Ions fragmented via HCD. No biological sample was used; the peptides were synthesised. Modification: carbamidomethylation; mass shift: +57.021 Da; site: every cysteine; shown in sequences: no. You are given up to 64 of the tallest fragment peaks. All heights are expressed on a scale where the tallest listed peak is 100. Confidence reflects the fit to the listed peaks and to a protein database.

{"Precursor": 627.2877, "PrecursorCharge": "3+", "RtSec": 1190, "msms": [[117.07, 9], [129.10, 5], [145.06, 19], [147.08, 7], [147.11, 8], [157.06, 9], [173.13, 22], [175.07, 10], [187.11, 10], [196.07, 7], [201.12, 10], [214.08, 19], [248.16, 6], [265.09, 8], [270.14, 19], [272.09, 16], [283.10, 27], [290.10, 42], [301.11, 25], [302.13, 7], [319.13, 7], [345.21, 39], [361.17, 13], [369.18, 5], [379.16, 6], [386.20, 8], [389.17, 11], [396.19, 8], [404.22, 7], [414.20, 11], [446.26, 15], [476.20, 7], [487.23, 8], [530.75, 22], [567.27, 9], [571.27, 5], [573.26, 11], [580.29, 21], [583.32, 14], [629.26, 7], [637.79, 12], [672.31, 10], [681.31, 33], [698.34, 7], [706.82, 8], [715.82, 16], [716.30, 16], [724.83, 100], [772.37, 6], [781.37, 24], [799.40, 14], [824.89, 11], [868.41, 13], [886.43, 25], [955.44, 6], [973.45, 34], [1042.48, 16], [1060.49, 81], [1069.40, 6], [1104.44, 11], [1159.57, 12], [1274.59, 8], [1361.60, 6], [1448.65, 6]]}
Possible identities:
1) GSSSISSDVSSSTDHTPTK, probability 99%
Molecular formula: C74H122N22O35; Theoretical neutral mass: 1878.8443 Da; Share of listed intensity explained: 84%; Measured neutral mass: 1878.841 Da
Labelled peaks:
y1+ 147.11
y2+ 248.16
y3+ 345.21
y4+ 446.26
y5+ 583.32
y6+ 698.34
y7+ 799.40
y8+ 886.43
y9+ 973.45
y9++ 487.23
y10+ 1060.49
y10++ 530.75
y11+ 1159.57
y11++ 580.29
y12+ 1274.59
y12++ 637.79
y13+ 1361.60
y13++ 681.31
y14+ 1448.65
y14++ 724.83
y15++ 781.37
y16++ 824.89
y17++ 868.41
b2+ 145.06
b4+ 319.13
y1-H2O+ 129.10
y9-H2O+ 955.44
y10-H2O+ 1042.48
y11-H2O++ 571.27
y13-H2O++ 672.31
y14-H2O++ 715.82
y14-NH3++ 716.30
y15-H2O++ 772.37
b3-H2O+ 214.08
b4-H2O+ 301.11
b5-H2O+ 414.20
a2+ 117.07
internal-SS-CO 147.08
internal-SS-H2O 157.06
internal-SI-CO 173.13
internal-SS 175.07
internal-VS 187.11
internal-SI 201.12
internal-SSD-H2O 272.09
internal-SSD 290.10
internal-VSSS 361.17
internal-SSDV 389.17